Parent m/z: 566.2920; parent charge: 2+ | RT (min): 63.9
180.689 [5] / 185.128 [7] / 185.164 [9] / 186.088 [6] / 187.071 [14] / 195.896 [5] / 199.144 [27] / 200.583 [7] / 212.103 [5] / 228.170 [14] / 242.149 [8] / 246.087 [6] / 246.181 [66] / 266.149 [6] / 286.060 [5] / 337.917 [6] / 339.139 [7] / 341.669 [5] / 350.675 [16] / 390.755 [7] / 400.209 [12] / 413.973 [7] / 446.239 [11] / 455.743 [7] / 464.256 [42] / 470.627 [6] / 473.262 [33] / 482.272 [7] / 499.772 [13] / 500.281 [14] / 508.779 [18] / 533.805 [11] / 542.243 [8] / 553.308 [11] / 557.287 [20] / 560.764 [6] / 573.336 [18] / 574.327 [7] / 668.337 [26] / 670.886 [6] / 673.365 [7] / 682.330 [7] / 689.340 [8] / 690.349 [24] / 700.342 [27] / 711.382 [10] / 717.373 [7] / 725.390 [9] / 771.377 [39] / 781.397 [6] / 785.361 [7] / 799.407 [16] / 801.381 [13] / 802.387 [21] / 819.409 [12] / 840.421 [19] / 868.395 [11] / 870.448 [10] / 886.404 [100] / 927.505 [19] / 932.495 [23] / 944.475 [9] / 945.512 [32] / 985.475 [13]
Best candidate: DAPIRDW[+31.9898]VK
Estimated probability: 90%
Competing matches: none in contention
Modifications: dioxidation on W7 | Elemental formula: C50H78N14O16 | Theoretical neutral mass: 1130.5720 Da | Matched intensity: 52% | Residues whose order the peaks leave open: P3-R5
Fragment ions: y2 = 246.181 | y3 = 464.256 | y7 = 945.512 | y7^2 = 473.262 | y8^2 = 508.779 | b2 = 187.071 | b5 = 553.308 | b6 = 668.337 | b7 = 886.404 | b8 = 985.475 | y2-18 = 228.170 | y3-18 = 446.239 | y5-18 = 717.373 | y7-18 = 927.505 | y8-18^2 = 499.772 | b7-18 = 868.395 | parent-18^2 = 557.287 | int(PIRD) = 482.272 | int(PIRDW[+31.9898]) = 700.342 | int(PIRDW[+31.9898]V) = 799.407

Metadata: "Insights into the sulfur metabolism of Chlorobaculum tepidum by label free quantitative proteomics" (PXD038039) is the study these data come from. Organism of origin: Chlorobaculum tepidum TLS. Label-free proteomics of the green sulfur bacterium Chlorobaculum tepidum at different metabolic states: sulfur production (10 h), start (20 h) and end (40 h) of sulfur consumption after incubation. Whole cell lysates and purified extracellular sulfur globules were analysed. Lysis in S-TRAP buffer, TCEP/IAA, S-TRAP digestion, C18 desalting; nanoLC (C18, 45 min gradient for globules, 180 min for cells) on Orbitrap Fusion Lumos, DDA, HCD. Conditions of this sample: material: whole cell lysate; time: 40 hours post incubation. Digestion protease: trypsin. The technique used to fragment the peptides was HCD.